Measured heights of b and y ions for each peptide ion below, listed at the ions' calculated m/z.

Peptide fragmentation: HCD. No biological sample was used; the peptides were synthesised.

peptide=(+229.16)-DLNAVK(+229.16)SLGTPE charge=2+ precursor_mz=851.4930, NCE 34
245.113:35% "y2"
345.197:23% "b1"
346.161:3% "y3"
458.281:8% "b2"
550.347:19% "b6^2+"
572.324:11% "b3"
593.863:27% "b7^2+"
643.361:15% "b4"
650.405:31% "b8^2+"
678.916:54% "b9^2+"
729.440:100% "b10^2+"
742.430:13% "b5"
777.966:3% "b11^2+"
960.556:8% "y7"
1059.625:2% "y8"
1099.688:3% "b6"
1130.662:3% "y9"
1186.720:3% "b7"
1244.705:3% "y10"
1356.825:3% "b9"
1357.789:3% "y11"
1457.873:3% "b10"

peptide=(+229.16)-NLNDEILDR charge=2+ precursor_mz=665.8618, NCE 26
175.119:100% "y1"
290.146:5% "y2"
344.213:15% "b1"
403.230:4% "y3"
457.297:9% "b2"
516.314:22% "y4"
571.340:6% "b3"
645.357:60% "y5"
686.367:69% "b4"
760.384:4% "y6"
815.410:46% "b5"
874.427:13% "y7"
928.494:37% "b6"
987.511:15% "y8"
1041.578:17% "b7"
1156.605:71% "b8"

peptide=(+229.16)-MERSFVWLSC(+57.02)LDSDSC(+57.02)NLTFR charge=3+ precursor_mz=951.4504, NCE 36
175.119:22% "y1"
322.187:8% "y2"
323.681:8% "b3^2+"
361.211:4% "b1"
367.197:6% "b4^2+"
423.235:14% "y3"
440.731:13% "b5^2+"
490.265:29% "b6^2+"
536.319:9% "y4"
583.305:67% "b7^2+"
639.847:55% "b8^2+"
646.354:4% "b3"
650.362:11% "y5"
683.363:34% "b9^2+"
733.386:2% "b4"
763.378:39% "b10^2+"
810.393:14% "y6"
819.920:13% "b11^2+"
877.434:79% "b12^2+"
880.455:12% "b5"
897.425:100% "y7"
920.950:6% "b13^2+"
978.463:42% "b14^2+"
979.523:36% "b6"
1012.452:23% "y8"
1021.979:8% "b15^2+"
1099.484:87% "y9"
1101.995:6% "b16^2+"
1159.016:17% "b17^2+"
1165.603:25% "b7"
1182.049:4% "y19^2+"
1214.511:66% "y10"
1246.570:2% "y20^2+"
1266.082:2% "b19^2+"
1278.687:13% "b8"
1327.595:33% "y11"
1339.616:10% "b20^2+"
1365.719:7% "b9"
1487.625:22% "y12"
1525.749:2% "b10"
1574.657:42% "y13"
1687.741:11% "y14"
1753.860:2% "b12"
1873.821:4% "y15"

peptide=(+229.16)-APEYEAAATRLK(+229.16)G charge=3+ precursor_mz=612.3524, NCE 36
301.207:58% "b1"
398.260:1% "b2"
402.269:3% "y5^2+"
433.297:14% "y2"
437.787:2% "y6^2+"
473.306:2% "y7^2+"
508.824:43% "y8^2+"
527.303:20% "b3"
546.381:19% "y3"
573.346:4% "y9^2+"
645.338:6% "b10^2+"
654.877:20% "y10^2+"
690.366:15% "b4"
701.880:1% "b11^2+"
702.482:1% "y4"
719.399:4% "y11^2+"
767.925:100% "y12^2+"
819.409:22% "b5"
874.567:3% "y6"
890.446:8% "b6"
945.604:2% "y7"
961.483:6% "b7"
1016.641:3% "y8"
1032.520:2% "b8"
1133.568:1% "b9"
1145.684:2% "y9"
1308.747:1% "y10"

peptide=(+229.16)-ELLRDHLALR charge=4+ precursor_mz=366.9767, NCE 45
175.119:100% "y1"
288.203:30% "y2"
359.213:54% "b1"
359.240:29% "y3"
371.245:22% "b4^2+"
428.758:32% "b5^2+"
472.297:56% "b2"
497.301:2% "y8^2+"
585.381:21% "b3"
589.348:2% "b8^2+"
609.383:4% "y5"
856.509:2% "b5"

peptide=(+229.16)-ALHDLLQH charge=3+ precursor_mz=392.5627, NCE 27
156.077:58% "y1"
276.179:34% "b3^2+"
284.135:6% "y2"
301.207:13% "b1"
333.692:100% "b4^2+"
381.698:5% "y6^2+"
390.234:64% "b5^2+"
397.219:10% "y3"
414.291:69% "b2"
446.776:18% "b6^2+"
510.303:12% "y4"
510.806:10% "b7^2+"
551.350:3% "b3"
625.330:19% "y5"
666.377:9% "b4"
779.461:6% "b5"
892.545:8% "b6"

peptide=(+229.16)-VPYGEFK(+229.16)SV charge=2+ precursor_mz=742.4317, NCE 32
329.239:100% "b1"
426.291:2% "b2"
562.376:5% "y3"
578.316:15% "y8^2+"
589.355:2% "b3"
640.376:6% "b7^2+"
646.376:1% "b4"
683.892:4% "b8^2+"
709.445:8% "y4"
775.419:3% "b5"
838.487:2% "y5"
895.509:9% "y6"
922.487:1% "b6"
1058.572:4% "y7"
1155.625:79% "y8"